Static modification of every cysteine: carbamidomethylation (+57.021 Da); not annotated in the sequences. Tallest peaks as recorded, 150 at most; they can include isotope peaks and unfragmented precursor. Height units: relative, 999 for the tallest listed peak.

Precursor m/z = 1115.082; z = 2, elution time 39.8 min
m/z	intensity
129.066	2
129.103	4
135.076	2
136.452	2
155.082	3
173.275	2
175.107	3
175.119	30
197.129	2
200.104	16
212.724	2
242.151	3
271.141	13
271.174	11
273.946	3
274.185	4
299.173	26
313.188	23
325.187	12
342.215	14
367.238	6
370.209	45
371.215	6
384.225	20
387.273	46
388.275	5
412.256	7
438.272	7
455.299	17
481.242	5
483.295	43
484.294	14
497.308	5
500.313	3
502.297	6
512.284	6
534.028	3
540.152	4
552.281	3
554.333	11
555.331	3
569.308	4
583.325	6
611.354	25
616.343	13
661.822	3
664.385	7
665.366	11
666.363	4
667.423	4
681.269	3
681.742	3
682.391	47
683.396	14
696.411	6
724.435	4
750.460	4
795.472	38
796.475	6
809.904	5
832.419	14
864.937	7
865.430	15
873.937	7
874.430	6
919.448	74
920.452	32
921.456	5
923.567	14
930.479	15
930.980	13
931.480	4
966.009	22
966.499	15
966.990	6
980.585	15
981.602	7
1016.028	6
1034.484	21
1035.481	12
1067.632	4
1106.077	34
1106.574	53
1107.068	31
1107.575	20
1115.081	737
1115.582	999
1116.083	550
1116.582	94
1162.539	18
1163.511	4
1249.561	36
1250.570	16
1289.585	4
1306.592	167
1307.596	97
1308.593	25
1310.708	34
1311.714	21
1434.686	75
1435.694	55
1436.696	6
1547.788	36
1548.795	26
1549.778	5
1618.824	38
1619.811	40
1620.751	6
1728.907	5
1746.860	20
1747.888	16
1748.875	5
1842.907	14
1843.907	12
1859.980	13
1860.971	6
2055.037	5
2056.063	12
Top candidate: AGAVALQALKGSQDSSENDLVR
Estimated probability: 0.99
Bond coverage: 19 of 21 | Source protein: Villin-like protein (VILL, O15195) | Precursor neutral mass: 2228.149 Da
Identified fragments: [(129.066, "b2"), (175.119, "y1"), (200.104, "b3"), (242.151, "int(LQ)"), (274.185, "y2"), (299.173, "b4"), (313.188, "int(ALQ)"), (342.215, "a5"), (370.209, "b5"), (371.215, "b5 isotope"), (384.225, "int(ALQA)"), (387.273, "y3"), (388.275, "y3 isotope"), (412.256, "int(VALQ)"), (455.299, "a6"), (483.295, "b6"), (484.294, "b6 isotope"), (502.297, "y4"), (611.354, "b7"), (616.343, "y5"), (664.385, "b8-H2O"), (665.366, "b8-NH3"), (682.391, "b8"), (683.396, "b8 isotope"), (795.472, "b9"), (796.475, "b9 isotope"), (809.904, "y15++"), (832.419, "y7"), (864.937, "y16-H2O++"), (865.430, "y16-NH3++"), (873.937, "y16++"), (919.448, "y8"), (920.452, "y8 isotope"), (921.456, "y8 2nd isotope"), (923.567, "b10"), (930.479, "y17++"), (930.980, "y17++ isotope"), (931.480, "y17++ 2nd isotope"), (966.009, "y18++"), (980.585, "b11"), (1034.484, "y9"), (1035.481, "y9 isotope"), (1067.632, "b12"), (1106.077, "precursor-H2O++"), (1106.574, "precursor-NH3++"), (1107.068, "precursor-NH3++ isotope"), (1107.575, "precursor-NH3++ 2nd isotope"), (1115.081, "precursor++"), (1115.582, "precursor++ isotope"), (1116.083, "precursor++ 2nd isotope"), (1116.582, "precursor++ 3rd isotope"), (1162.539, "y10"), (1249.561, "y11"), (1250.570, "y11 isotope"), (1306.592, "y12"), (1307.596, "y12 isotope"), (1308.593, "y12 2nd isotope"), (1310.708, "b14"), (1311.714, "b14 isotope"), (1434.686, "y13"), (1435.694, "y13 isotope"), (1436.696, "y13 2nd isotope"), (1547.788, "y14"), (1548.795, "y14 isotope"), (1618.824, "y15"), (1746.860, "y16"), (1842.907, "b19"), (1843.907, "b19 isotope"), (2055.037, "b21")]

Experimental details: Biological source: Homo sapiens. Proteolysis: trypsin. Fragmented using HCD.